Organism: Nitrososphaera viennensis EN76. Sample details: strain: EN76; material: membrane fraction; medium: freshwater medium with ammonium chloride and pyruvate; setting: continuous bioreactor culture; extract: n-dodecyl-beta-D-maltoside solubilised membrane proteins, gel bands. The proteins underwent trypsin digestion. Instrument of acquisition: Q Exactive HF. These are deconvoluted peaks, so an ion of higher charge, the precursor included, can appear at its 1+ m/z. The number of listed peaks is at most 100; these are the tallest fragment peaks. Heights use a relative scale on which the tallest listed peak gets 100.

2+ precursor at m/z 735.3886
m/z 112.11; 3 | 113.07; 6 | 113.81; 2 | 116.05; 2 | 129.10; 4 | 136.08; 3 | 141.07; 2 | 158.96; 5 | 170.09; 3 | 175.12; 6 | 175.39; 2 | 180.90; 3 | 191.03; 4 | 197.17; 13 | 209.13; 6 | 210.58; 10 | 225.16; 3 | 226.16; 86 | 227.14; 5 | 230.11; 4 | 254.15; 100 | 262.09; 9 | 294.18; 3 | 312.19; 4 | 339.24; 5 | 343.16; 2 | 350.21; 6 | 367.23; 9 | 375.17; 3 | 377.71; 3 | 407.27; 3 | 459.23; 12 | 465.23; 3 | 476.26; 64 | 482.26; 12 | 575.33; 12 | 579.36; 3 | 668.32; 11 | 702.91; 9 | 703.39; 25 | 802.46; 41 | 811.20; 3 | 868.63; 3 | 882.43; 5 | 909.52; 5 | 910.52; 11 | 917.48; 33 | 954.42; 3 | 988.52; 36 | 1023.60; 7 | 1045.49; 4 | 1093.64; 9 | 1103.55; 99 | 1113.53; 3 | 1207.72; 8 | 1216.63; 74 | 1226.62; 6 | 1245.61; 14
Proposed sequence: [Delta:H(2)C(2)]-NLLDADVQVPGFR, 0.75
Ions assigned: 175.12 [y1] | 476.26 [y4] | 575.33 [y5] | 703.39 [y6] | 802.46 [y7] | 917.48 [y8] | 988.52 [y9] | 1103.55 [y10] | 1216.63 [y11] | 141.07 [b1] | 254.15 [b2] | 367.23 [b3] | 482.26 [b4] | 668.32 [b6] | 459.23 [y4-NH3] | 350.21 [b3-NH3] | 465.23 [b4-NH3] | 113.07 [a1] | 226.16 [a2] | 339.24 [a3] | 343.16 [int. DVQ]